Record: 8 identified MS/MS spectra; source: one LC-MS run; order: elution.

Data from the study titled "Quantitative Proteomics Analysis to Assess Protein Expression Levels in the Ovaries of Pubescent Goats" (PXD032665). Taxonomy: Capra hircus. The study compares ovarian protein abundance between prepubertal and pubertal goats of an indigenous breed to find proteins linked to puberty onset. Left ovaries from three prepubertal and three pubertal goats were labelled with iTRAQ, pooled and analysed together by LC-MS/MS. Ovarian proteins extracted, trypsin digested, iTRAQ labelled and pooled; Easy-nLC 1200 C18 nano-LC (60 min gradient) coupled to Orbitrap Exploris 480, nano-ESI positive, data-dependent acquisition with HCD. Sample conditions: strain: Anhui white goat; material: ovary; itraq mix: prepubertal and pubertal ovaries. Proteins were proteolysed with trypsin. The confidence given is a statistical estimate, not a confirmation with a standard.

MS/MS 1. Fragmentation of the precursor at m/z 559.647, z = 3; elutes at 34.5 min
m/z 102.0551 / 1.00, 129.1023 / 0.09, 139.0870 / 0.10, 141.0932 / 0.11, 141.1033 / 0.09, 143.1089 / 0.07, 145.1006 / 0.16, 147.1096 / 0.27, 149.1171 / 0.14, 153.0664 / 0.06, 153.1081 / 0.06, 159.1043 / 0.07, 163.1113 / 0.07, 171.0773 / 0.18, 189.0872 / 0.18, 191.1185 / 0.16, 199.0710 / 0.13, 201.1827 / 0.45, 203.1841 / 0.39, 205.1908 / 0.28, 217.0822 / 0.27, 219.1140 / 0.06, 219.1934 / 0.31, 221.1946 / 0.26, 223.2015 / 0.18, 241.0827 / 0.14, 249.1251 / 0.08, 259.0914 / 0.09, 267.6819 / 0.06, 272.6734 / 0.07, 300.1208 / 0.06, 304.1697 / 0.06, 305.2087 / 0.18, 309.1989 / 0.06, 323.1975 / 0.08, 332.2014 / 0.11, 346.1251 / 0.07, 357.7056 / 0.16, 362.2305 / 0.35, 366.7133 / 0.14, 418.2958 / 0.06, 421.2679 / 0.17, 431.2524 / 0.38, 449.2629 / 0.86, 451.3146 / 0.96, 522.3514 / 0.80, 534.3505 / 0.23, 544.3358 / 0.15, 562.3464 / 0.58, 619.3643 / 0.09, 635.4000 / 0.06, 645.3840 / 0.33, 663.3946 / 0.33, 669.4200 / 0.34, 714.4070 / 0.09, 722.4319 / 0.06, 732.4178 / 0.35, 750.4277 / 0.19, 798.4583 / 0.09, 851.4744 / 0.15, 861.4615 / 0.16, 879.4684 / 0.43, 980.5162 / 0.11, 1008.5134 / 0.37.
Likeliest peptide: [+304.2054]-GSLTSEEFAK[+304.2054] (very strong)
Peaks accounted for:
m/z 102.0551: imm. E
m/z 189.0872: internal-TS
m/z 199.0710: internal-SE-H2O
m/z 217.0822: internal-SE
m/z 241.0827: internal-EE-H2O
m/z 259.0914: internal-EE
m/z 305.2087: cleaved tag
m/z 346.1251: internal-SEE
m/z 362.2305: b1
m/z 421.2679: a2
m/z 431.2524: b2-H2O
m/z 449.2629: b2
m/z 451.3146: y1
m/z 522.3514: y2
m/z 534.3505: a3
m/z 544.3358: b3-H2O
m/z 562.3464: b3
m/z 635.4000: a4
m/z 645.3840: b4-H2O
m/z 663.3946: b4
m/z 669.4200: y3
m/z 722.4319: a5
m/z 732.4178: b5-H2O
m/z 750.4277: b5
m/z 798.4583: y4
m/z 851.4744: a6
m/z 861.4615: b6-H2O
m/z 879.4684: b6
m/z 980.5162: a7
m/z 1008.5134: b7

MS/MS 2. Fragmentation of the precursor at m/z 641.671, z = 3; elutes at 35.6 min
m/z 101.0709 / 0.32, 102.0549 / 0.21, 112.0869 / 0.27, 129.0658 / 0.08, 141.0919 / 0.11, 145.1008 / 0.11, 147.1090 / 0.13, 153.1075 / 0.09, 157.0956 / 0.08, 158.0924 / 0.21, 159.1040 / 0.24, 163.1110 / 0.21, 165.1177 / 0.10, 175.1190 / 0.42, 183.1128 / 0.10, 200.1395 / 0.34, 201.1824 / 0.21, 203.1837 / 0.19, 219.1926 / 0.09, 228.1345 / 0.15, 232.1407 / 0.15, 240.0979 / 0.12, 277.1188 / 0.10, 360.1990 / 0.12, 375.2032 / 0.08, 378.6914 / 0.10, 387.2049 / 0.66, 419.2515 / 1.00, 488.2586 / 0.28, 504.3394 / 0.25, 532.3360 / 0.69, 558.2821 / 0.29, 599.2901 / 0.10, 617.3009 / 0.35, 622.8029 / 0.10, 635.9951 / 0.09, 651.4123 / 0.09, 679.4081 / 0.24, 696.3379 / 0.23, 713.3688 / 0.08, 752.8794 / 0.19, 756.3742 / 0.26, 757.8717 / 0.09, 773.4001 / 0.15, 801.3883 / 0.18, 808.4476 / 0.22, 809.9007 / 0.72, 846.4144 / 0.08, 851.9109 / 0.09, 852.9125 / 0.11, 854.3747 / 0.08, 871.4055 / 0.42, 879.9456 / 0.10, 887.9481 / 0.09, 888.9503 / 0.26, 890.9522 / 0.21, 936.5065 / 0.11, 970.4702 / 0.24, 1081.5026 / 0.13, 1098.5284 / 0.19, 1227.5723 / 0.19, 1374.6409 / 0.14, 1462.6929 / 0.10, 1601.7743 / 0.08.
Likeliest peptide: [+304.2054]-NLFEQVDREQQGR (very strong)
Peaks accounted for:
m/z 101.0709: imm. Q
m/z 102.0549: imm. E
m/z 112.0869: imm. R-NH3
m/z 158.0924: y1-NH3
m/z 175.1190: y1
m/z 200.1395: internal-QV-CO
m/z 228.1345: internal-QV
m/z 232.1407: y2
m/z 277.1188: internal-FE
m/z 360.1990: y3
m/z 378.6914: y6-NH3++
m/z 387.2049: y6++
m/z 419.2515: b1
m/z 488.2586: y4
m/z 532.3360: b2
m/z 558.2821: y9++
m/z 599.2901: y5-H2O
m/z 617.3009: y5
m/z 622.8029: y10++
m/z 635.9951: prec-NH3+++
m/z 651.4123: a3
m/z 679.4081: b3
m/z 696.3379: y11++
m/z 752.8794: y12++
m/z 756.3742: y6-NH3
m/z 773.4001: y6
m/z 808.4476: b4
m/z 871.4055: y7-NH3
m/z 936.5065: b5
m/z 970.4702: y8-NH3
m/z 1098.5284: y9-NH3
m/z 1227.5723: y10-NH3
m/z 1374.6409: y11-NH3

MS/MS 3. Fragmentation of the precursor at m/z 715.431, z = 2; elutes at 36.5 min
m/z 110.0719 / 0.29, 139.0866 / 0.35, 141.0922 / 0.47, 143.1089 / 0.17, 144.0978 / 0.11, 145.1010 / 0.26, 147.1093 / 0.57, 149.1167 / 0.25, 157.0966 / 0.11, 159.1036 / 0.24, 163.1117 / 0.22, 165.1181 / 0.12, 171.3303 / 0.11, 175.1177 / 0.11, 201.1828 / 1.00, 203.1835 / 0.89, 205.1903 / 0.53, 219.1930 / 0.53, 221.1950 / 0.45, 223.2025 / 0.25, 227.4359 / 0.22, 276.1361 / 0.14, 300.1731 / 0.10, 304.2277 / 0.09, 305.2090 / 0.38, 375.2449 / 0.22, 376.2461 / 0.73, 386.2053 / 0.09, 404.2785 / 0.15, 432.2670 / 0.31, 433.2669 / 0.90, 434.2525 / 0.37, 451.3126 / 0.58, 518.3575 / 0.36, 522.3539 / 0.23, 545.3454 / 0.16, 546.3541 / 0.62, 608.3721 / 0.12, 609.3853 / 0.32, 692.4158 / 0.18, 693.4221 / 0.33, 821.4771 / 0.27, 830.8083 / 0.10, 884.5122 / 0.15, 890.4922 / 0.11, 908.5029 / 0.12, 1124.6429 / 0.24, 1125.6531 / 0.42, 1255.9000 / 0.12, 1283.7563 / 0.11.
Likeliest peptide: [+304.2054]-AGIFQSAK[+304.2054] (very strong)
Peaks accounted for:
m/z 305.2090: cleaved tag
m/z 376.2461: b1
m/z 433.2669: b2
m/z 434.2525: y5-NH3++
m/z 451.3126: y1
m/z 518.3575: a3
m/z 522.3539: y2
m/z 546.3541: b3
m/z 609.3853: y3
m/z 693.4221: b4
m/z 821.4771: b5
m/z 884.5122: y5
m/z 890.4922: b6-H2O
m/z 908.5029: b6

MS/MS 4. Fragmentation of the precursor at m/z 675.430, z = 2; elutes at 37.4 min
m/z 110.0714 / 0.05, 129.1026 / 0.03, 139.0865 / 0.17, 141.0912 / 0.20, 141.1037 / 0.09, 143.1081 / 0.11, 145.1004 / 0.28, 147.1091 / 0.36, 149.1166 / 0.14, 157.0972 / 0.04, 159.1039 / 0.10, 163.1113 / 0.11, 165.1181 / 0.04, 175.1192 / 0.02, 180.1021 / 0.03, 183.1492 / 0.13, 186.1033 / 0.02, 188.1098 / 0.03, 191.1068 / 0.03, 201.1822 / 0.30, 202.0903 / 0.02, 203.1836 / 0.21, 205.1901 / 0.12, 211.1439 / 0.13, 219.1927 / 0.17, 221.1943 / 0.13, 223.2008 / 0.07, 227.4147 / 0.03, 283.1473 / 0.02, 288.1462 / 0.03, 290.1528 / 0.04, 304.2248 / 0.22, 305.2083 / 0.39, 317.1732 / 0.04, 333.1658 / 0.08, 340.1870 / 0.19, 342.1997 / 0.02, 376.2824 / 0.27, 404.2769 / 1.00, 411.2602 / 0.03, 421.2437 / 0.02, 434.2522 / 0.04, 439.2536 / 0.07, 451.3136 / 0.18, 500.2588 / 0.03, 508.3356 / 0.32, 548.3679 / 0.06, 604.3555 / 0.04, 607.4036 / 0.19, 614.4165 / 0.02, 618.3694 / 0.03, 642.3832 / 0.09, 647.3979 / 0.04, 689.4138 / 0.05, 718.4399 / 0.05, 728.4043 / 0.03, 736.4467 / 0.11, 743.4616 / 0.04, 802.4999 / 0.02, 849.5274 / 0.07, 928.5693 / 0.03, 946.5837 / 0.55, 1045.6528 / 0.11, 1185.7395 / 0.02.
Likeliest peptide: [+304.2054]-VPLEVGK[+304.2054] (very strong)
Peaks accounted for:
m/z 305.2083: cleaved tag
m/z 340.1870: internal-PLE
m/z 342.1997: internal-LEV
m/z 376.2824: a1
m/z 404.2769: b1
m/z 439.2536: internal-PLEV
m/z 451.3136: y1
m/z 508.3356: y2
m/z 607.4036: y3
m/z 614.4165: b3
m/z 718.4399: y4-H2O
m/z 736.4467: y4
m/z 743.4616: b4
m/z 849.5274: y5
m/z 928.5693: y6-H2O
m/z 946.5837: y6

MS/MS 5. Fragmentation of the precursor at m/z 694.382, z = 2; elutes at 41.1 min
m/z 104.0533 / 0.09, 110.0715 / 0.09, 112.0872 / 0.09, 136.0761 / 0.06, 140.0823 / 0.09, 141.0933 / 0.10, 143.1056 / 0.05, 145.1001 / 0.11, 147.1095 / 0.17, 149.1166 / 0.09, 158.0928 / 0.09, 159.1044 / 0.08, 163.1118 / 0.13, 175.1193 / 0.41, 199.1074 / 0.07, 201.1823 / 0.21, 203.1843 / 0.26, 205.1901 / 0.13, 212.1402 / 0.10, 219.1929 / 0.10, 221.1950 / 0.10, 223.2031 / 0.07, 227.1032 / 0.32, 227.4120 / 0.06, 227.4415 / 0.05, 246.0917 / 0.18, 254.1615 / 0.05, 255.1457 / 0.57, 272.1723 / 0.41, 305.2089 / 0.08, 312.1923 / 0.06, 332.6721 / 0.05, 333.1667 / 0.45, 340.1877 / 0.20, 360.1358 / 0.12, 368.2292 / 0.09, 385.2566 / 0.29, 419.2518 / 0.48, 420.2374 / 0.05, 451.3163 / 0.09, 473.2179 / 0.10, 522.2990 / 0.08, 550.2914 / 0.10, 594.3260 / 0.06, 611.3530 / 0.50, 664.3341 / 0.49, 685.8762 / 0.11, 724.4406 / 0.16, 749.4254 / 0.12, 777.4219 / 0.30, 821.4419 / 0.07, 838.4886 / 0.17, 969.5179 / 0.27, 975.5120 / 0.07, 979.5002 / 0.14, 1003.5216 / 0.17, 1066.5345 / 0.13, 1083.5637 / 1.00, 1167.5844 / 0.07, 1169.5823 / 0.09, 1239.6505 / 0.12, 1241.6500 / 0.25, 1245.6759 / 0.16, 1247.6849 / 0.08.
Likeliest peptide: [+304.2054]-NMNLPEIPR (very strong)
Peaks accounted for:
m/z 104.0533: imm. M
m/z 112.0872: imm. R-NH3
m/z 158.0928: y1-NH3
m/z 175.1193: y1
m/z 199.1074: internal-PE-CO
m/z 227.1032: internal-PE
m/z 246.0917: internal-MN
m/z 254.1615: y2-H2O
m/z 255.1457: y2-NH3
m/z 272.1723: y2
m/z 340.1877: internal-LPE
m/z 368.2292: y3-NH3
m/z 385.2566: y3
m/z 419.2518: b1
m/z 522.2990: a2
m/z 550.2914: b2
m/z 594.3260: y5-NH3
m/z 611.3530: y5
m/z 664.3341: b3
m/z 685.8762: prec-NH3++
m/z 724.4406: y6
m/z 749.4254: a4
m/z 777.4219: b4
m/z 821.4419: y7-NH3
m/z 838.4886: y7
m/z 969.5179: y8
m/z 1003.5216: b6

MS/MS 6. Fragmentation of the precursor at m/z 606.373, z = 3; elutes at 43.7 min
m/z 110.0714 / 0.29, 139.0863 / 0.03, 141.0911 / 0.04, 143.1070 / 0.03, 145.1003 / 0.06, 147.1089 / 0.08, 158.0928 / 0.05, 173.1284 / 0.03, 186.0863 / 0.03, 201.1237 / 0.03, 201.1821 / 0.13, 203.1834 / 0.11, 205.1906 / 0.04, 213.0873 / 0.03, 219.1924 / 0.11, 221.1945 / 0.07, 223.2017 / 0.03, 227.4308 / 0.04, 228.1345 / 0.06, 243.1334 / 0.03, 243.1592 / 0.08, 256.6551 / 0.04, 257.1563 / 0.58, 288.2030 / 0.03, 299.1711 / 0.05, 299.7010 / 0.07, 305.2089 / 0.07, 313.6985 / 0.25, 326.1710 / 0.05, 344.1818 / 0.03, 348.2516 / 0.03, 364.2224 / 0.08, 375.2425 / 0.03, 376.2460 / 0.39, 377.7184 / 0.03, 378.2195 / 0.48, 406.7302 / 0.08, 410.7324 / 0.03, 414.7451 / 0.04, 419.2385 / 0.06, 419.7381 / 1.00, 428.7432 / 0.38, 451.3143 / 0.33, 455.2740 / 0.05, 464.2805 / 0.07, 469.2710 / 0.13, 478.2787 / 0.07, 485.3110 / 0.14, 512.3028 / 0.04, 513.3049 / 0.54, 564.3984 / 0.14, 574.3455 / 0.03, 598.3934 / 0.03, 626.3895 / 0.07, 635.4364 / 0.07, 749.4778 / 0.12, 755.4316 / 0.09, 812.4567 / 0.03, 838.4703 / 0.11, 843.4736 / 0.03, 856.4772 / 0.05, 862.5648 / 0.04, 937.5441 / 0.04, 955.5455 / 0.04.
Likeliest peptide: [+304.2054]-AHIETVINALK[+304.2054] (very strong)
Peaks accounted for:
m/z 110.0714: imm. H
m/z 158.0928: internal-NA-CO
m/z 173.1284: internal-TV-CO
m/z 186.0863: internal-NA
m/z 201.1237: internal-TV
m/z 228.1345: internal-IN
m/z 243.1334: internal-IE
m/z 257.1563: b2++
m/z 299.1711: internal-INA
m/z 305.2089: cleaved tag
m/z 313.6985: b3++
m/z 326.1710: internal-IET-H2O
m/z 344.1818: internal-IET
m/z 348.2516: a1
m/z 375.2425: y4++
m/z 376.2460: b1
m/z 378.2195: b4++
m/z 419.7381: b5-H2O++
m/z 428.7432: b5++
m/z 451.3143: y1
m/z 469.2710: b6-H2O++
m/z 478.2787: b6++
m/z 485.3110: a2
m/z 513.3049: b2
m/z 564.3984: y2
m/z 598.3934: a3
m/z 626.3895: b3
m/z 635.4364: y3
m/z 749.4778: y4
m/z 755.4316: b4
m/z 838.4703: b5-H2O
m/z 856.4772: b5
m/z 862.5648: y5
m/z 937.5441: b6-H2O
m/z 955.5455: b6

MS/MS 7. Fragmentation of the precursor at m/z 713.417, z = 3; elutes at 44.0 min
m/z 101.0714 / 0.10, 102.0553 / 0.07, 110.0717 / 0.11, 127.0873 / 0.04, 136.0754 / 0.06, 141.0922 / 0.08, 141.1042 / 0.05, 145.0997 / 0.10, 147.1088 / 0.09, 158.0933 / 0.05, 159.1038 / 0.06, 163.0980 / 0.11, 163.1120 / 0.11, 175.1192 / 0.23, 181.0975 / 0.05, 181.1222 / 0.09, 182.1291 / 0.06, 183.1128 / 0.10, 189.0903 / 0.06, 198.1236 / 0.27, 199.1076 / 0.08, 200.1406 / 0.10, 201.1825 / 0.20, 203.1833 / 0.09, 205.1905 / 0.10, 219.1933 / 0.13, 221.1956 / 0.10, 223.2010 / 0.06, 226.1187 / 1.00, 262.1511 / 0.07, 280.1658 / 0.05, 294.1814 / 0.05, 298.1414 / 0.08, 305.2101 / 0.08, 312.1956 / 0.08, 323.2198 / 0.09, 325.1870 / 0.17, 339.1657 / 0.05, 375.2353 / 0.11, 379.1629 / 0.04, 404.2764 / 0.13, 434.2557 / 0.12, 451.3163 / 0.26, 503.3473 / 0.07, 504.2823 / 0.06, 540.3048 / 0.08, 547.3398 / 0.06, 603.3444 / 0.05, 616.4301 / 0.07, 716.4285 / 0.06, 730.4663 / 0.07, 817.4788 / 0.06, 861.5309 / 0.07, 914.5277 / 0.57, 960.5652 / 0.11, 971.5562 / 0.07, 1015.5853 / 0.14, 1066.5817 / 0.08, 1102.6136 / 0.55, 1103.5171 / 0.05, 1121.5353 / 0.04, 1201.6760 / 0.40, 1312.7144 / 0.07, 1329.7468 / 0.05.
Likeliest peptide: [+304.2054]-VVLNTEVM[+15.9949]APEAIK[+304.2054] (strong)
Peaks accounted for:
m/z 102.0553: imm. E
m/z 305.2101: cleaved tag
m/z 404.2764: b1
m/z 451.3163: y1
m/z 503.3473: b2
m/z 540.3048: y7++
m/z 616.4301: b3
m/z 730.4663: b4
m/z 861.5309: y5
m/z 960.5652: b6

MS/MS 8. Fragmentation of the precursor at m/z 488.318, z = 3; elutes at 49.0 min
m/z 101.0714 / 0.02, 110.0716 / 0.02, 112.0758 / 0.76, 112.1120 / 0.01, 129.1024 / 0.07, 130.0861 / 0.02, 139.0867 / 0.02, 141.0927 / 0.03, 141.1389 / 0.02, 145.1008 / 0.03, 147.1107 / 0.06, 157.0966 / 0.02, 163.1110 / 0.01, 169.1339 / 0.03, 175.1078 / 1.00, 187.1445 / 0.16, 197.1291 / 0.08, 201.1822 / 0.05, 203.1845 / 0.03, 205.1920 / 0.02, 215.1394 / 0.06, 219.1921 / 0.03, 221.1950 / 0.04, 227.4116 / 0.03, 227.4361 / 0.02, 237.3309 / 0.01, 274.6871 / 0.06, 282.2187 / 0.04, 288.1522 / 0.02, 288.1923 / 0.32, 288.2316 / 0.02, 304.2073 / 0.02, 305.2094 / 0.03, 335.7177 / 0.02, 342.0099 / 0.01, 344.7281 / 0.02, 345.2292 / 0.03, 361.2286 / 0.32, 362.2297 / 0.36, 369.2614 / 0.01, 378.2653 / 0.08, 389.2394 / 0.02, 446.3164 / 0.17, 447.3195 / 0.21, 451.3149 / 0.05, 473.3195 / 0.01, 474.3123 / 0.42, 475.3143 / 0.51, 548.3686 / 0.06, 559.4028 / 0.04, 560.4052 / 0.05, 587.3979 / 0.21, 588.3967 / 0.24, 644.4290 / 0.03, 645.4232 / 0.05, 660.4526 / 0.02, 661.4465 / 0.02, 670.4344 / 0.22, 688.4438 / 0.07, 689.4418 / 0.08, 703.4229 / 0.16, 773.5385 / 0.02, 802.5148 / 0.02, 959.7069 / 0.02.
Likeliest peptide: [+304.2054]-GLLDVLPK[+304.2054] (very strong)
Peaks accounted for:
m/z 274.6871: y2++
m/z 305.2094: cleaved tag
m/z 362.2297: b1
m/z 447.3195: a2
m/z 451.3149: y1
m/z 475.3143: b2
m/z 548.3686: y2
m/z 560.4052: a3
m/z 588.3967: b3
m/z 644.4290: y3-NH3
m/z 661.4465: y3
m/z 703.4229: b4